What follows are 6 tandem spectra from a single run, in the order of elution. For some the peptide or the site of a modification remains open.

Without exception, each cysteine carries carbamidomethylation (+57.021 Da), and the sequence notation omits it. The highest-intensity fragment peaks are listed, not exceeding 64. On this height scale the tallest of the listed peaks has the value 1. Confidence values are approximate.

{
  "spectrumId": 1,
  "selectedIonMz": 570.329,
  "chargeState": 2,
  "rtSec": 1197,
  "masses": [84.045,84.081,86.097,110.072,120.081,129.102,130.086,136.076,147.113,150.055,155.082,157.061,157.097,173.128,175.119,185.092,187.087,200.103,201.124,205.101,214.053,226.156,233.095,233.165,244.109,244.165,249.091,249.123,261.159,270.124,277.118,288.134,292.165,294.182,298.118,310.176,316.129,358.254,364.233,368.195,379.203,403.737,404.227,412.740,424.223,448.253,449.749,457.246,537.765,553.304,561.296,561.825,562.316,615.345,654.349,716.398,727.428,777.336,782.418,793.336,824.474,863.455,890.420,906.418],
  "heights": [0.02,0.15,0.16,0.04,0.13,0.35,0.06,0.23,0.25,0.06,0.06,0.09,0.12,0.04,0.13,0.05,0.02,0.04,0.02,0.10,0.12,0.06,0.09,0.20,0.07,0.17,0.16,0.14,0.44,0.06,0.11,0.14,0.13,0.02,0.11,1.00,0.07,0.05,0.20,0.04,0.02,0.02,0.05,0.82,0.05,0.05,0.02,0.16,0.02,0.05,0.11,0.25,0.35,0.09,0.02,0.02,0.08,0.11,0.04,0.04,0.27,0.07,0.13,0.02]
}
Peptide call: none found

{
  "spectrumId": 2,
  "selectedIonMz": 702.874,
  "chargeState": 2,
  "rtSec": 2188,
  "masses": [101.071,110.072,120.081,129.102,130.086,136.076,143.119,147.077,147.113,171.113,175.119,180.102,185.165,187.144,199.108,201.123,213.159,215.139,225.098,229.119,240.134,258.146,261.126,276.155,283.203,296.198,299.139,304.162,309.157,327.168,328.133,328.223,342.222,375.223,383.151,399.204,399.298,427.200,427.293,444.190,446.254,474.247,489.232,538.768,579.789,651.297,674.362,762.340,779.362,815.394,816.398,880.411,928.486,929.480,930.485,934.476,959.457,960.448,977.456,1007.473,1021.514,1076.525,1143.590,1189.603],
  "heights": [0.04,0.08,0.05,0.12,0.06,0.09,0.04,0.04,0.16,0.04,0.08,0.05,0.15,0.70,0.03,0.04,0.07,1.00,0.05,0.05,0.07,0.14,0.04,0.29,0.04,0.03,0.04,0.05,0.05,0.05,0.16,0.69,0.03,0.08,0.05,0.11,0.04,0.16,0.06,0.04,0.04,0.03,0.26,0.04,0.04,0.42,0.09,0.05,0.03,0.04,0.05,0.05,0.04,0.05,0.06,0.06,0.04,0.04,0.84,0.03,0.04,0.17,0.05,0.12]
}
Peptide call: TIIVPTQPYDEK isolated at M+1 (secure)
Chemical formula: C64H102N14O21
Peaks accounted for:
147.113 y1
276.155 y2
651.297 y5
779.362 y6
880.411 y7
977.456 y8
489.232 y8^2
1076.525 y9
538.768 y9^2
1189.603 y10
215.139 b2
328.223 b3
427.293 b4
129.102 y1-H2O
130.086 y1-NH3
258.146 y2-H2O
187.144 a2
399.298 a4
171.113 int(PT-CO)
185.165 int(IV-CO)
199.108 int(PT)
213.159 int(IV)
309.157 int(PTQ-H2O)
327.168 int(PTQ)
101.071 Q immonium
136.076 Y immonium

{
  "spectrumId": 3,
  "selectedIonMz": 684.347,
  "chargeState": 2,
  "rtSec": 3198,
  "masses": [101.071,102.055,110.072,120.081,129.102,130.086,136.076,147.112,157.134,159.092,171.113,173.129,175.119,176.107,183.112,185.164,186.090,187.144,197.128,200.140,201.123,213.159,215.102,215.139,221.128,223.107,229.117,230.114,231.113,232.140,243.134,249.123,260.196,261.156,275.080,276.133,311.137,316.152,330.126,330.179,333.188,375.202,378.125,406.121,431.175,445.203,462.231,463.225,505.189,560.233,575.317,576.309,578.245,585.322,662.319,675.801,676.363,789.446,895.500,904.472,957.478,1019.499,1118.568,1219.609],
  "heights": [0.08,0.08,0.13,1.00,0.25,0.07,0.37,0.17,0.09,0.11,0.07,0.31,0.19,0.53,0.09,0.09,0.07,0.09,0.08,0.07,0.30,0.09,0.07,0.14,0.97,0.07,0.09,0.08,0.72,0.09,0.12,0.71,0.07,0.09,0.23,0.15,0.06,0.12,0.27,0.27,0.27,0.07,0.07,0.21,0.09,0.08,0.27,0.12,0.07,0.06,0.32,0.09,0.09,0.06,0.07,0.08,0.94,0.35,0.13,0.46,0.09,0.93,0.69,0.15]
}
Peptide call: FTVDDITLETGR isolated at M+1 (secure)
Chemical formula: C59H95N15O22
Peaks accounted for:
175.119 y1
232.140 y2
333.188 y3
462.231 y4
575.317 y5
676.363 y6
789.446 y7
904.472 y8
1019.499 y9
1118.568 y10
1219.609 y11
249.123 b2
578.245 b5
231.113 b2-H2O
330.179 b3-H2O
445.203 b4-H2O
560.233 b5-H2O
221.128 a2
173.129 int(TV-CO)
183.112 int(TV-H2O)
187.144 int(IT-CO)
197.128 int(IT-H2O)
201.123 int(TV)
215.102 int(VD)
215.139 int(IT)
229.117 int(DI)
243.134 int(LE)
316.152 int(TVD)
431.175 int(TVDD)
102.055 E immonium
120.081 F immonium

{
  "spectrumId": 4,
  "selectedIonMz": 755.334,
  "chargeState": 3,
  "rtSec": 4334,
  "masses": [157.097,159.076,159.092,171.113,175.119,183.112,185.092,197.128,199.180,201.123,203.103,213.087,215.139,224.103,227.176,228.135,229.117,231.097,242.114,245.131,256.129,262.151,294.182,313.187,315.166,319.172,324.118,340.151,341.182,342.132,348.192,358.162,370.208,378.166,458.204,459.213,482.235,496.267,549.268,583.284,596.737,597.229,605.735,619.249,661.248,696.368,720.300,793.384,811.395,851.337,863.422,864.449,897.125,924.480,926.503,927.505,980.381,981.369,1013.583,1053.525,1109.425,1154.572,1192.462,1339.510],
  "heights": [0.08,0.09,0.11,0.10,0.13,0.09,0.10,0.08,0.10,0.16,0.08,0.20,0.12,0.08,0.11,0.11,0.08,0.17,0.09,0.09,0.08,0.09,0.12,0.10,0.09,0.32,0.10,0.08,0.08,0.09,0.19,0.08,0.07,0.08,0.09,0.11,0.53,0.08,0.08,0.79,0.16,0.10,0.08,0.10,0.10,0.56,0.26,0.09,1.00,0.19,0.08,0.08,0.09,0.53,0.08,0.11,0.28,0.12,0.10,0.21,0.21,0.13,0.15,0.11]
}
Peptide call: TPGMAFDMEETELDLTYGSR isolated at M+1 (secure)
Chemical formula: C96H147N23O36S2
Peaks accounted for:
175.119 y1
262.151 y2
319.172 y3
482.235 y4
583.284 y5
696.368 y6
811.395 y7
924.480 y8
1053.525 y9
1154.572 y10
256.129 b3
458.204 b5
720.300 b7
851.337 b8
980.381 b9
1109.425 b10
1339.510 b12
793.384 y7-H2O
1192.462 b11-H2O
171.113 a2
228.135 a3
197.128 int(LT-H2O)
201.123 int(LD-CO)
203.103 int(ET-CO)
213.087 int(ET-H2O)
215.139 int(LT)
229.117 int(LD)
231.097 int(ET)
340.151 int(ELD-H2O)
358.162 int(ELD)

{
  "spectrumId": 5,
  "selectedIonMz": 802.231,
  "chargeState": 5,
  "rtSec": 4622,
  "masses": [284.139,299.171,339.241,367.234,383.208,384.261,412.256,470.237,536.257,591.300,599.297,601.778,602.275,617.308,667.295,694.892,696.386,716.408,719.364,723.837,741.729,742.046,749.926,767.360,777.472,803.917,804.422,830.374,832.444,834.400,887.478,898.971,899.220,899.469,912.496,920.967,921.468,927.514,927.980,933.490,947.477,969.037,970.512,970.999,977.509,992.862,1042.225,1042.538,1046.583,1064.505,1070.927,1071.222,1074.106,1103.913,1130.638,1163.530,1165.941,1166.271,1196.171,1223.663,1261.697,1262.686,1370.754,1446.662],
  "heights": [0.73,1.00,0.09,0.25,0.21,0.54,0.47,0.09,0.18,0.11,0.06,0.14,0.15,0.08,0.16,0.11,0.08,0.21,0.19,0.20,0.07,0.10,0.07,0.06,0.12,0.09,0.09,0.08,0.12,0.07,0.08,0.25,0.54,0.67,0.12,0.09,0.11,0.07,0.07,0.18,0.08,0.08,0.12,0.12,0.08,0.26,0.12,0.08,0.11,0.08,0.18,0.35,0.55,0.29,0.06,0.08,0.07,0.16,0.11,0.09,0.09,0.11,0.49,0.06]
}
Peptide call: GGALLPWVSFPGYHMMIPLLTSHKPVQITLQTDEVK isolated at M+3 (secure)
Chemical formula: C186H291N45O49S2
Peaks accounted for:
591.300 y5
719.364 y6
832.444 y7
933.490 y8
1046.583 y9
1370.754 y12
749.926 y13^2
912.496 y16^2
969.037 y17^2
1074.106 y19^2
716.408 y19^3
1130.638 y20^2
1196.171 y21^2
1261.697 y22^2
992.862 y26^3
1103.913 y29^3
1165.941 y30^3
299.171 b4
412.256 b5
384.261 a5
383.208 int(PWV)
470.237 int(PWVS)
617.308 int(PWVSF)
1166.271 y30^3 13C

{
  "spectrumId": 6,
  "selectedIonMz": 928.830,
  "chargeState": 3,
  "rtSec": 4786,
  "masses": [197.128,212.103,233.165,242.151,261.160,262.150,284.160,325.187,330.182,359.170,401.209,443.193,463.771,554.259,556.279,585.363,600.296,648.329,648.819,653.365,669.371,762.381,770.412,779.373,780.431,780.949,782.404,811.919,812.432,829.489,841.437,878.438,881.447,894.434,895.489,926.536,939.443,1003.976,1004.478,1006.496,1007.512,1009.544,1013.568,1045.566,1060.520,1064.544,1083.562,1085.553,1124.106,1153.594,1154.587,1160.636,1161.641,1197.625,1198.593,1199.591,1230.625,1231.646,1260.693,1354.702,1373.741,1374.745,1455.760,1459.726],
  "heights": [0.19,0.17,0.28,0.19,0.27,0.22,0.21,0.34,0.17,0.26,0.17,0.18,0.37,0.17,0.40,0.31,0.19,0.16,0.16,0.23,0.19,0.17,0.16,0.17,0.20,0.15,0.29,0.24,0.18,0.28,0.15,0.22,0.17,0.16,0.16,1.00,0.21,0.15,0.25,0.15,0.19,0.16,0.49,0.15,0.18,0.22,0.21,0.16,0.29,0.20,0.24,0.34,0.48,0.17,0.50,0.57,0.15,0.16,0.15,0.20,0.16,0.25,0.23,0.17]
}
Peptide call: IFSVIGNHESNPLNVFSPPFPDIIK isolated at M+3 (uncertain) or IFSVIGN(+0.98)HESNPLNVFSPPFPDIIK isolated at M+2 (outside chance) or IFSVIGNHESN(+0.98)PLNVFSPPFPDIIK isolated at M+2 (outside chance) or IFSVIGNHESNPLN(+0.98)VFSPPFPDIIK isolated at M+2 (outside chance)
The 1 Da shift has two readings: isotope or deamidation.
Peaks accounted for, assuming the first:
585.363 y5
829.489 y7
926.536 y8
463.771 y8^2
1013.568 y9
1160.636 y10
1373.741 y12
261.160 b2
1198.593 b11
648.329 b12^2
330.182 b3-H2O
233.165 a2
325.187 int(NPL)
554.259 int(PPFPD)
1161.641 y10 13C
1199.591 b11 13C
1374.745 y12 13C

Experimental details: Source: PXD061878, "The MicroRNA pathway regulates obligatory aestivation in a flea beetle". Source species: Psylliodes chrysocephalus. Recorded for this sample: material: whole body, adult females (pool of 4). The sample was digested using trypsin. Peptides were fragmented with HCD and the spectra were recorded on Q Exactive.